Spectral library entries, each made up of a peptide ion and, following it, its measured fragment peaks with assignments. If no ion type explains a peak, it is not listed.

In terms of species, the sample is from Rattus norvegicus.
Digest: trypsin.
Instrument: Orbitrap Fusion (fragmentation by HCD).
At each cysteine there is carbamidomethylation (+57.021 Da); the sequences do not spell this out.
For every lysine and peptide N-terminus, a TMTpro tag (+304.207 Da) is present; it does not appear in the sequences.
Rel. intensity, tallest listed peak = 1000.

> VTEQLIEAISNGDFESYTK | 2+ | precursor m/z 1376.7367
120.081 / 80 <immonium F>
305.214 / 583 <tag ion>
376.288 / 194 <a_1>
404.283 / 606 <b_1>
451.320 / 1000 <y_1>
505.331 / 115 <b_2>
552.367 / 341 <y_2>
606.376 / 84 <a_3>
634.372 / 286 <b_3>
715.429 / 121 <y_3>
734.435 / 112 <a_4>
762.431 / 593 <b_4>
802.463 / 250 <y_4>
847.520 / 102 <a_5>
875.515 / 560 <b_5>
960.604 / 89 <a_6>
988.598 / 313 <b_6>
1078.569 / 100 <y_6>
1117.640 / 210 <b_7>
1188.677 / 178 <b_8>
1301.763 / 77 <b_9>
1451.697 / 126 <y_10>
Certainty: good

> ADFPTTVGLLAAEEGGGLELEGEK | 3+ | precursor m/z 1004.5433
120.081 / 137 <immonium F>
243.134 / 122 <internal-LE>
258.145 / 95 <internal-TVG>
305.214 / 434 <tag ion>
348.256 / 220 <a_1>
376.251 / 313 <b_1>
451.320 / 1000 <y_1>
491.278 / 338 <b_2>
580.363 / 157 <y_2>
610.354 / 88 <a_3>
637.384 / 767 <y_3>
638.347 / 805 <b_3>
766.426 / 316 <y_4>
818.437 / 89 <b_5-H2O>
836.446 / 186 <b_5>
879.510 / 233 <y_5>
919.482 / 206 <b_6-H2O>
937.492 / 196 <b_6>
1008.554 / 179 <y_6>
1018.552 / 106 <b_7-H2O>
1036.561 / 133 <b_7>
1093.583 / 480 <b_8>
1178.661 / 116 <y_8>
1206.667 / 132 <b_9>
Certainty: firm

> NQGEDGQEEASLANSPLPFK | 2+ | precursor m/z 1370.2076
305.214 / 138 <tag ion>
419.257 / 159 <b_1>
451.319 / 573 <y_1>
547.316 / 97 <b_2>
598.387 / 40 <y_2>
677.431 / 30 <y_3-H2O>
695.440 / 1000 <y_3>
733.378 / 108 <b_4>
808.522 / 26 <y_4>
848.405 / 217 <b_5>
905.426 / 31 <b_6>
905.577 / 167 <y_5>
992.610 / 57 <y_6>
1033.483 / 63 <b_7>
1106.650 / 32 <y_7>
1162.527 / 68 <b_8>
1177.688 / 45 <y_8>
1362.608 / 47 <b_10>
1431.627 / 30 <b_11-H2O>
Certainty: firm

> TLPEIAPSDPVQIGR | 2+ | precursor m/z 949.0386
158.092 / 11 <y_1-NH3>
169.133 / 13 <internal-PV-CO>
175.119 / 40 <y_1>
197.128 / 13 <internal-PV>
227.102 / 23 <internal-PE>
232.140 / 18 <y_2>
300.119 / 26 <internal-PSD>
305.214 / 42 <tag ion>
325.187 / 76 <internal-PVQ>
340.186 / 26 <internal-LPE>
345.224 / 20 <y_3>
378.267 / 39 <a_1>
406.262 / 300 <b_1>
411.224 / 15 <internal-PEIA>
438.271 / 17 <internal-PVQI>
456.256 / 15 <y_4-NH3>
473.283 / 15 <y_4>
491.351 / 65 <a_2>
496.240 / 11 <internal-PSDPV>
501.335 / 61 <b_2-H2O>
519.346 / 232 <b_2>
624.298 / 15 <internal-PSDPVQ>
652.377 / 39 <y_6-NH3>
669.404 / 1000 <y_6>
717.446 / 14 <a_4>
745.441 / 93 <b_4>
830.530 / 21 <a_5>
858.525 / 71 <b_5>
929.562 / 85 <b_6>
968.516 / 75 <y_9>
1039.553 / 56 <y_10>
1152.637 / 32 <y_11>
1228.673 / 50 <b_9>
1281.678 / 10 <y_12>
1378.732 / 152 <y_13>
1491.815 / 32 <y_14>
Certainty: firm

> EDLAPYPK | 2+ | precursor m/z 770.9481
136.076 / 19 <immonium Y>
233.128 / 37 <internal-PY-CO>
261.123 / 34 <internal-PY>
305.214 / 134 <tag ion>
406.262 / 46 <a_1>
434.257 / 127 <b_1>
451.319 / 138 <y_1>
548.372 / 1000 <y_2>
549.283 / 503 <b_2>
634.372 / 71 <a_3>
662.367 / 328 <b_3>
705.409 / 71 <a_4>
711.435 / 76 <y_3>
715.394 / 19 <b_4-H2O>
733.405 / 475 <b_4>
761.940 / 15 <parent-H2O(2+)>
808.488 / 402 <y_4>
830.457 / 46 <b_5>
879.525 / 79 <y_5>
965.525 / 69 <a_6>
992.609 / 19 <y_6>
993.520 / 116 <b_6>
1107.636 / 15 <y_7>
Certainty: firm